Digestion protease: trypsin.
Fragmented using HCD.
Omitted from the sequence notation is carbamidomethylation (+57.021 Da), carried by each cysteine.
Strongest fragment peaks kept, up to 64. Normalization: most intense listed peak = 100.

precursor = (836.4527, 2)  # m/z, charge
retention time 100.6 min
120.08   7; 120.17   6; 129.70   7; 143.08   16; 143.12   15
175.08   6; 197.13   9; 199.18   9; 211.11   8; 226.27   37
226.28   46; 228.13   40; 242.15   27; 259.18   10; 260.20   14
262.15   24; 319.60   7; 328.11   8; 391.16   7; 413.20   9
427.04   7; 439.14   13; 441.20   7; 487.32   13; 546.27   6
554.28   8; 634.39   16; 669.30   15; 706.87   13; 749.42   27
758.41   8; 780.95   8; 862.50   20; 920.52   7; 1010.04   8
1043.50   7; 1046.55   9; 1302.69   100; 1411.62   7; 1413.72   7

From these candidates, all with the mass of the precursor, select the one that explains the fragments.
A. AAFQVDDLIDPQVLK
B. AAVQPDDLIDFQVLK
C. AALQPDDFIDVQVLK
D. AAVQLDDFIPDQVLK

Answer: B

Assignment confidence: 99%
Fragment matches: 120.08 imm(F); 143.08 b2; 228.13 int(VQ); 242.15 b3; 260.20 y2; 328.11 int(PDD); 391.16 int(DFQ); 441.20 int(PDDL); 487.32 y4; 554.28 int(PDDLI); 634.39 y5; 669.30 int(PDDLID); 706.87 y12-H2O++; 749.42 y6; 862.50 y7; 1302.69 y11; 1413.72 y12-NH3